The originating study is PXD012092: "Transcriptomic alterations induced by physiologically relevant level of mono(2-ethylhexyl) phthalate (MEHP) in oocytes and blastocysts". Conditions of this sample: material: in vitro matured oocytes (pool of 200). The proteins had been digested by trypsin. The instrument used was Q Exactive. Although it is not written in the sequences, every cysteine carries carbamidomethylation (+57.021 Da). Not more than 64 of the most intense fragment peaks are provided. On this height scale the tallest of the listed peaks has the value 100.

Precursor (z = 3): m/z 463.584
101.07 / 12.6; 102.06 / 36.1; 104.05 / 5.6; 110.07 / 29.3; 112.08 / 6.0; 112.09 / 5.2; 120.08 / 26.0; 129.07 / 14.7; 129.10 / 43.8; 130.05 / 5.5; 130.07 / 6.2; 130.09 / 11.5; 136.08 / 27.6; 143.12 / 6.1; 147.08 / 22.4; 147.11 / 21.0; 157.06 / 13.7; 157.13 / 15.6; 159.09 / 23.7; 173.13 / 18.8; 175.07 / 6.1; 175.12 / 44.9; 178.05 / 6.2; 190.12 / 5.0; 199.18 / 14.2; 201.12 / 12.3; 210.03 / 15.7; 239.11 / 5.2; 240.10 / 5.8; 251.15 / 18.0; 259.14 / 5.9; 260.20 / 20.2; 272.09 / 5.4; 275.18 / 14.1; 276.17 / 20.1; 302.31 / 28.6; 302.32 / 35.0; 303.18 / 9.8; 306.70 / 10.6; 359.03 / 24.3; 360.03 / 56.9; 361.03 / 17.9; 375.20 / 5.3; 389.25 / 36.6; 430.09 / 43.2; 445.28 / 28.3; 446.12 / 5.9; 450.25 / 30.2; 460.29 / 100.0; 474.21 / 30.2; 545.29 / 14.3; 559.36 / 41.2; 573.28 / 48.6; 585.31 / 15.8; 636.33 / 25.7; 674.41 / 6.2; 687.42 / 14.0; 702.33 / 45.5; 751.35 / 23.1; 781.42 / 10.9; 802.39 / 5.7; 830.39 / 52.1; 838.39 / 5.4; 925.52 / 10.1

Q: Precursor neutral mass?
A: First m/z − 1.00728, then × 3: 1387.730 Da.

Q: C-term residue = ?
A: Arginine (R)

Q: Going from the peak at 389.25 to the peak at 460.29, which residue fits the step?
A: Taking the difference yields 71.04, in agreement with alanine (A), residue mass 71.04.

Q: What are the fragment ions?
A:
m/z 101.07: immonium Q
m/z 102.06: immonium E
m/z 104.05: immonium M
m/z 112.09: immonium R-NH3
m/z 175.12: y1
m/z 259.14: y2-NH3
m/z 276.17: y2
m/z 389.25: y3
m/z 460.29: y4
m/z 474.21: b4
m/z 545.29: a5
m/z 559.36: y5
m/z 573.28: b5
m/z 687.42: y6
m/z 702.33: b6
m/z 802.39: a7
m/z 830.39: b7

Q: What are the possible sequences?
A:
#1 ARDMVEQVAITR, high, 99%